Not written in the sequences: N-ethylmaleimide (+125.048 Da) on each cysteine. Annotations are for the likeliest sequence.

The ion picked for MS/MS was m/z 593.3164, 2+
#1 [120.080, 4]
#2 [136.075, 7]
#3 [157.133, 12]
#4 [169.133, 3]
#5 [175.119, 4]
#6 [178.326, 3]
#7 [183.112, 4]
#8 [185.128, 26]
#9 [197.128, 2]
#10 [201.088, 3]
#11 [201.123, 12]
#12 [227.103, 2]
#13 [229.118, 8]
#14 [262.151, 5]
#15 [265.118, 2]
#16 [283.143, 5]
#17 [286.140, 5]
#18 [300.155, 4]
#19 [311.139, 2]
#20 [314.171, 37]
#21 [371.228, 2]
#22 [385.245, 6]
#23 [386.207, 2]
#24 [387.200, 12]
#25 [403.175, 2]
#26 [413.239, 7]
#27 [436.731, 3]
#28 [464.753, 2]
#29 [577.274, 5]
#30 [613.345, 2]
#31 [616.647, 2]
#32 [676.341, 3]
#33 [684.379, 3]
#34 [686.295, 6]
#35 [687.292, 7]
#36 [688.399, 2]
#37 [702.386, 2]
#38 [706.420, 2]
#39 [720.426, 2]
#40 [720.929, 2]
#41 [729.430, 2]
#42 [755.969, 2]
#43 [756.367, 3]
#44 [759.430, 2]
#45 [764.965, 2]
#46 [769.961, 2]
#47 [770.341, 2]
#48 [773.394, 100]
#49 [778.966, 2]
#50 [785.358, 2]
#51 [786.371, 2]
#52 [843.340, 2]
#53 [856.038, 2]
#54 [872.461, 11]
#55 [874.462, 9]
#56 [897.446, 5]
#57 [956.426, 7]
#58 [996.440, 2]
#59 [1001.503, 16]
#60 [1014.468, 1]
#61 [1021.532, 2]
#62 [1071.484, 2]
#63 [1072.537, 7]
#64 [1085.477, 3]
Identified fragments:
175.119 → y1
262.151 → y2
577.274 → y4
676.341 → y5
773.394 → y6
387.200 → y6++
872.461 → y7
436.731 → y7++
1001.503 → y8
1072.537 → y9
185.128 → b2
314.171 → b3
413.239 → b4
756.367 → y6-NH3
157.133 → a2
385.245 → a4
169.133 → internal VP-CO
197.128 → internal VP
201.088 → internal AE
201.123 → internal EV-CO
229.118 → internal EV
300.155 → internal AEV
Likeliest peptide: LAEVPVWESR
Probability correct: 99%
Next best: none
Molecular formula: C54H84N14O16 | Theoretical neutral mass: 1184.6190 Da | Cleavages seen: 8 of 9 | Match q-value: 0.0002 | Measured neutral mass: 1184.618 Da | Residues the ladder does not order: W7-E8

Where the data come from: Organisms in this study: Yarrowia lipolytica and Rhodotorula toruloides. Sample conditions: strain: IFO0880; material: cells; method: label-free data-dependent acquisition, Orbitrap Fusion Lumos. Peptides were generated by digestion with trypsin. Fragmentation method: HCD.